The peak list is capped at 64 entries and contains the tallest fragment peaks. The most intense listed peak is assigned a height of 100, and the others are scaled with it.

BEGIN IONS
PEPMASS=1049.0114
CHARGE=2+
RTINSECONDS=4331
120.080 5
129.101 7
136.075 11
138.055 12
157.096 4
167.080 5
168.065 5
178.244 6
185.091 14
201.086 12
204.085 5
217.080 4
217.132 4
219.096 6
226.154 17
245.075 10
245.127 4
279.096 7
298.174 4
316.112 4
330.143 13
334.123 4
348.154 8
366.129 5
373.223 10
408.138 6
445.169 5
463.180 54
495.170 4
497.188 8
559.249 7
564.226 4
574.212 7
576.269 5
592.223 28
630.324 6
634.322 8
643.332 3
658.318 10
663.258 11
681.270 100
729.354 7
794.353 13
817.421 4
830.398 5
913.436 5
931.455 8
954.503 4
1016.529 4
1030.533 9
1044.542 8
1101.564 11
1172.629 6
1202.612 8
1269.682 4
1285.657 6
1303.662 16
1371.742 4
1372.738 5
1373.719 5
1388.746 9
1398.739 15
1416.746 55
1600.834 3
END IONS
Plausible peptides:
1) FPKPPSYNVATTLPSYDEA	very strong, 99%
Chemical formula: C97H141N21O31; Error: -0.9 ppm; Intensity explained: 81%; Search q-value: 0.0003; From protein: NEDD4 family-interacting protein 1 (NDFIP1, Q9BT67); Location: 61-79; Protein's organism: Homo sapiens; Residues whose order the peaks leave open: F1-P2, P4-Y7, P14-S15, E18-A19
Fragment ions: {"y6": 681.270, "b13": 1416.746, "int. PSYD": 463.180, "int. PSYDE": 592.223, "int. PK": 226.154, "b12": 1303.662, "b13-H2O": 1398.739, "int. PS": 185.091, "int. PSY-H2O": 330.143, "y7": 794.353, "y2-H2O": 201.086, "b10": 1101.564, "immonium Y": 136.075, "y6-H2O": 663.258, "int. DE": 245.075, "int. PPSYNV": 658.318, "b3": 373.223, "b9": 1030.533, "a13": 1388.746, "int. PSY": 348.154, "b8": 931.455, "b11": 1202.612, "y4": 497.188, "int. YD": 279.096, "int. PPSYN": 559.249, "b12-H2O": 1285.657, "int. YDE": 408.138, "y2": 219.096, "int. PS-H2O": 167.080, "int. SYD": 366.129, "immonium F": 120.080, "a2": 217.132, "b7": 817.421, "int. PS-CO": 157.096, "int. SYDE": 495.170, "y3-H2O": 316.112, "b2": 245.127, "int. DE-CO": 217.080, "y3": 334.123, "int. LPS": 298.174, "b15": 1600.834, "b12-H2O^2": 643.332}

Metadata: The sample material stems from Homo sapiens. Conditions of this sample: material: tumor tissue; clinical group: clear cell renal cell carcinoma; extract: HLA class II peptides (Tü39 and L243 immunoprecipitation). These peptides were analyzed without prior protease digestion. These are HCD spectra acquired on LTQ Orbitrap.